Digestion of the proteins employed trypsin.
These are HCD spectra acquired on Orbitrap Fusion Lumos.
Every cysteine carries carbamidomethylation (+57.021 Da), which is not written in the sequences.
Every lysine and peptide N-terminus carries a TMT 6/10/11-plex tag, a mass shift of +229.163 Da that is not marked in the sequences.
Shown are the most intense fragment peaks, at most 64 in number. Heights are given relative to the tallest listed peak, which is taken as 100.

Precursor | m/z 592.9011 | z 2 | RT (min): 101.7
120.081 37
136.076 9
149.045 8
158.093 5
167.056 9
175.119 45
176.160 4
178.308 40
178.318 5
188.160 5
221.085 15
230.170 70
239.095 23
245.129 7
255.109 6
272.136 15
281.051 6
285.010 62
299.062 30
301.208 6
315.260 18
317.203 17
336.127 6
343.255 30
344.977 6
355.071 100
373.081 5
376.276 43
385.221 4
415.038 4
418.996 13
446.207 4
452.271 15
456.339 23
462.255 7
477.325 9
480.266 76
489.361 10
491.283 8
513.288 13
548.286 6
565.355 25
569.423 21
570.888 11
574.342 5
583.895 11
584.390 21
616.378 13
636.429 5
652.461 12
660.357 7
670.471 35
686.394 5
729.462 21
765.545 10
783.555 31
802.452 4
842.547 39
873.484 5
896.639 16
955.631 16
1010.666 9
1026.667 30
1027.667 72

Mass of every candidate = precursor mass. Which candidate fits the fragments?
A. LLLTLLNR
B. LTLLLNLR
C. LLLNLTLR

LLLTLLNR, choice A.

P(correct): 99%
Ion assignments:
whole tag 230.17
y1 175.12
y7 842.55
b4 670.47
b5 783.56
b1 343.26
b2 456.34
prec-NH3^2 584.39
b3 569.42
y6 729.46
a1 315.26
b6 896.64
y2-NH3 272.14
y5 616.38
b4-H2O 652.46
prec-H2O^2 583.90
b5-H2O 765.55
y1-NH3 158.09
y3-NH3 385.22